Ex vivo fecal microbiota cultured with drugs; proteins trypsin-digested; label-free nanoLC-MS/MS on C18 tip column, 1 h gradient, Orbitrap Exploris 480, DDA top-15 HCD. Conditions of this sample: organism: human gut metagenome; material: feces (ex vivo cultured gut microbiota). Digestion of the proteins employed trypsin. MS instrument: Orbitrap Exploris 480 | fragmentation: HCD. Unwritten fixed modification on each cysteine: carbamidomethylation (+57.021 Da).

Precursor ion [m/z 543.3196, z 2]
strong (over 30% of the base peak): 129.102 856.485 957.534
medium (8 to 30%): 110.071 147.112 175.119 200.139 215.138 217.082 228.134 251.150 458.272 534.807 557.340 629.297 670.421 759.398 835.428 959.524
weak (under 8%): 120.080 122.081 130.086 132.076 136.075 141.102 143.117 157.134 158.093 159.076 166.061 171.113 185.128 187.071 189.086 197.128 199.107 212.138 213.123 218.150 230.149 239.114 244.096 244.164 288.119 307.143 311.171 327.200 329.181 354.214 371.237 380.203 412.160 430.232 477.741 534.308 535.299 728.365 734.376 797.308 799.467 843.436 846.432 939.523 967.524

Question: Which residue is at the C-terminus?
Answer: Arginine, written R.

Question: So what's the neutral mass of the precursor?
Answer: Computed: 1084.625 Da. Method: (m/z − 1.00728) × 2.

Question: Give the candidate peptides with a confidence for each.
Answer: KTGEIVSPVR
Reliability: secure
Next best: n/a

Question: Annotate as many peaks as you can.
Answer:
y_1-NH3+: 158.093
y_1+: 175.119
b_2-H2O+: 212.138
b_2-NH3+: 213.123
b_2+: 230.149
internal TGE: 288.119
y_6-NH3++: 327.200
y_3-NH3+: 354.214
y_3+: 371.237
y_4+: 458.272
precursor-H2O++: 534.308
precursor-NH3++: 534.807
y_5+: 557.340
y_6+: 670.421
y_7+: 799.467
y_8+: 856.485
y_9-H2O+: 939.523
y_9+: 957.534

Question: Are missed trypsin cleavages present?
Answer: Yes; the enzyme missed 1, after K1.